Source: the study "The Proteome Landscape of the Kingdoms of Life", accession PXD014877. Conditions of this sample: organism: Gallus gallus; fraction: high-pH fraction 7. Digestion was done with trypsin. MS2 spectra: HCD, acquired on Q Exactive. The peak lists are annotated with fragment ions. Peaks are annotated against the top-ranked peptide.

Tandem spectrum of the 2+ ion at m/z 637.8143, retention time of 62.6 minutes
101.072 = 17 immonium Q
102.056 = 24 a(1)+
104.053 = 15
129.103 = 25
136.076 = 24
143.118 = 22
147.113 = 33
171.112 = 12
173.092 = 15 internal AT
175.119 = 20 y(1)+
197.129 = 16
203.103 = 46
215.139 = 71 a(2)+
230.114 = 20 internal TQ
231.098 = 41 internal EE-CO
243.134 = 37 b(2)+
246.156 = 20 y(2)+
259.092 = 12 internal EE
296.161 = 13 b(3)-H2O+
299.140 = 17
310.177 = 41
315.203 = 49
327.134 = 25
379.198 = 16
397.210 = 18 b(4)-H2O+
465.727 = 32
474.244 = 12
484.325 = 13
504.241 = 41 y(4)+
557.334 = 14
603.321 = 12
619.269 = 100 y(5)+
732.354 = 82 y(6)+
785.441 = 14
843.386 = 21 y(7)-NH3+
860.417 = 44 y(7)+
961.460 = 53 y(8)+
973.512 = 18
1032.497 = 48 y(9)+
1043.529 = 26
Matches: {"ELATQLN[Deamidated]EEAR": "99%"}
PTMs: deamidation on N7 | Molecular formula: C52H87N15O22 | Precursor error: -0.8 ppm | Explained intensity: 59% | Protein: FACT complex subunit (A0A8V0X2U7) | Neutral mass: 1273.614 Da | Stretches of unproven order: E1-L2